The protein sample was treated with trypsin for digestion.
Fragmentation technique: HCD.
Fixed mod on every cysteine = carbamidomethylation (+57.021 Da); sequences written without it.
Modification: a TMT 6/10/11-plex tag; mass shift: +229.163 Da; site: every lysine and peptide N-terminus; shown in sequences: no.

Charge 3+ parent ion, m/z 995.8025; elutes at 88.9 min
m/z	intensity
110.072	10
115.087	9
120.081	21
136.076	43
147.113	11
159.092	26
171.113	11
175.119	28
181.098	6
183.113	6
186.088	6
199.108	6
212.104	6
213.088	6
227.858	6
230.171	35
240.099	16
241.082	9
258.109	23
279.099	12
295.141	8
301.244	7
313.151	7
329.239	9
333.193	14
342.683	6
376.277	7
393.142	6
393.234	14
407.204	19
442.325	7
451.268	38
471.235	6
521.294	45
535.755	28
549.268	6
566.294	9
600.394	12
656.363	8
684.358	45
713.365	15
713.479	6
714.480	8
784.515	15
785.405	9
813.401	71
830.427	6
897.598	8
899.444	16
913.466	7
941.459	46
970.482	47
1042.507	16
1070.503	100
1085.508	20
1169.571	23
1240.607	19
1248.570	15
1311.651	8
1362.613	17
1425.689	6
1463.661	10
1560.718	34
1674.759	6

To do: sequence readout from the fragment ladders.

Precursor (3+) at m/z 995.8025: neutral mass 2984.386 Da.

With water plus a proton (19.018) as the starting point, the y ladder from the C-terminus reads:
y1 175.119: +156.101 = R
y3 451.268: +276.149 = a gap consistent with L/I + Y
y4 566.294: +115.026 = D
y5 713.365: +147.071 = F
y6 899.444: +186.079 = W
y7 970.482: +71.038 = A
y8 1085.508: +115.026 = D
y9 1248.570: +163.062 = Y
y10 1362.613: +114.043 = N
y11 1463.661: +101.048 = T
y12 1560.718: +97.057 = P
y13 1674.759: +114.041 = N
Between the last y ion and the whole peptide (MH+): 1310.63 = a gap that this step does not resolve

Series: b; read from: N-terminus; start: a proton (1.007):
b1 393.234: +392.227 = Y with the terminal +229.16
b2 521.294: +128.060 = Q
b3 684.358: +163.064 = Y
b4 813.401: +129.043 = E
b5 941.459: +128.058 = Q
b6 1070.503: +129.044 = E
b7 1169.571: +99.068 = V
b8 1240.607: +71.036 = A
b9 1311.651: +71.044 = A
b10 1425.689: +114.038 = N

Together the steps give YQYEQEVAANPTNYDAWFD[276.149 Da]R, with each open stretch written as its mass.

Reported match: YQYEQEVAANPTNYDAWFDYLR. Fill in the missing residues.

Gap 276.149 -> YL (276.147)
Whole peptide: calculated 2984.382 Da, measured 2984.386.

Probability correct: 0.99
Annotated peaks: 1070.503 [b6+], 813.401 [b4+], 970.482 [y7+], 941.459 [b5+], 521.294 [b2+], 684.358 [b3+], 136.076 [immonium Y], 451.268 [y3+], 230.171 [tag ion], 1560.718 [y12+], 175.119 [y1+], 159.092 [immonium W], 258.109 [int(EQ)], 1169.571 [b7+], 120.081 [immonium F], 1085.508 [y8+], 1240.607 [b8+], 1362.613 [y10+], 1042.507 [a6+], 899.444 [y6+], 240.099 [int(EQ-H2O)], 713.365 [y5+], 1248.570 [y9+], 393.234 [b1+], 279.099 [int(YD)], 171.113 [int(VA)], 1463.661 [y11+], 566.294 [y4+], 785.405 [a4+], 295.141 [int(NPT-H2O)], 656.363 [a3+], 1311.651 [b9+], 313.151 [int(NPT)], 913.466 [a5+], 549.268 [y4-NH3+], 212.104 [int(NP)], 186.088 [int(AN)], 1425.689 [b10+], 1674.759 [y13+], 199.108 [int(PT)], 181.098 [int(PT-H2O)], 393.142 [int(NYD)]